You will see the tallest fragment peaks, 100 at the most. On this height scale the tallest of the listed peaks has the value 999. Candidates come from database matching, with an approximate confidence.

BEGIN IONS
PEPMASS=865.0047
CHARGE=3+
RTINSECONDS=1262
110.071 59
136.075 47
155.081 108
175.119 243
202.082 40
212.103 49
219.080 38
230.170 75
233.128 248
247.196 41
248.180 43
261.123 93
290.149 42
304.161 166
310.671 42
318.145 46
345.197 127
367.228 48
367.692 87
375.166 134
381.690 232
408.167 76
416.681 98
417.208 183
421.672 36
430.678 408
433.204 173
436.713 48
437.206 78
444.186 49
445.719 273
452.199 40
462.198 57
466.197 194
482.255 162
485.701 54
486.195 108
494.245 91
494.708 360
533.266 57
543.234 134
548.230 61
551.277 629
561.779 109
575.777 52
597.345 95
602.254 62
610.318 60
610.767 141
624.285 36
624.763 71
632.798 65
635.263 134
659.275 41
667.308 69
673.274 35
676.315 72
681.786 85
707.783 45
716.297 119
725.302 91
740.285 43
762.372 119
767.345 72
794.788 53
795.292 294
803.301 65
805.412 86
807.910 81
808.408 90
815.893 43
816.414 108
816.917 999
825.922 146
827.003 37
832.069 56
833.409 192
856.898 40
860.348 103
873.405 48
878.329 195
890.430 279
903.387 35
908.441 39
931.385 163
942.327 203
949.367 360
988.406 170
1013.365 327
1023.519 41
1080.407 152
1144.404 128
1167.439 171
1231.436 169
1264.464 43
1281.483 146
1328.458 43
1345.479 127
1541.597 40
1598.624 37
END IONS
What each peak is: 175.119 y1, 304.161 y2, 433.204 y3, 548.230 y4, 635.263 y5, 795.292 y6, 942.327 y7, 1013.365 y8, 1144.404 y9, 1231.436 y10, 1345.479 y11, 803.301 y13(2+), 345.197 b1, 482.255 b2, 860.348 b5, 430.678 b5(2+), 931.385 b6, 466.197 b6(2+), 988.406 b7, 494.708 b7(2+), 543.234 b8(2+), 624.763 b9(2+), 681.786 b10(2+), 725.302 b11(2+), 878.329 y7-64, 949.367 y8-64, 1080.407 y9-64, 1167.439 y10-64, 1281.483 y11-64, 1328.458 y11-17, 1541.597 y13-64, 794.788 y13-17(2+), 1598.624 y14-64, 551.277 b3-98, 762.372 b5-98, 381.690 b5-98(2+), 421.672 b5-18(2+), 833.409 b6-98, 417.208 b6-98(2+), 890.430 b7-98, 445.719 b7-98(2+), 485.701 b7-18(2+), 486.195 b7-17(2+), 494.245 b8-98(2+), 575.777 b9-98(2+), 632.798 b10-98(2+), 673.274 b10-17(2+), 676.315 b11-98(2+), 716.297 b11-18(2+), 903.387 a6, 155.081 internal GP, 202.082 internal NS, 212.103 internal PN, 219.080 internal SM, 233.128 internal PY-28, 261.123 internal PY, 318.145 internal GPY, 375.166 internal PYN, 462.198 internal PYNS, 110.071 immonium H, 136.075 immonium Y, 230.170 intact tag
Sequences that fit:
1. [TMT6plex]-DHS[Phospho]PNAGPYNSMAM[Oxidation]C[Carbamidomethyl]SDEER	very high, 99%
PTMs: a TMT 6/10/11-plex tag on the N-terminus, phosphorylation on S3, oxidation on M14 and carbamidomethylation on C15; Formula: C97[13C]4H155N29[15N]O42PS3; Calculated monoisotopic mass: 2591.9919 Da; Matched intensity: 73%; Backbone bonds with an ion: 17 of 19; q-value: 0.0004; Residues whose order the peaks leave open: S3-N5

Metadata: Species sampled: Danio rerio. Conditions of this sample: material: liver; extract: IMAC phosphopeptide enrichment; tmt mix: wild type and elovl6 knockout livers. Enzymatic digestion was performed using trypsin. Acquisition details: instrument Q Exactive Plus, fragmentation HCD.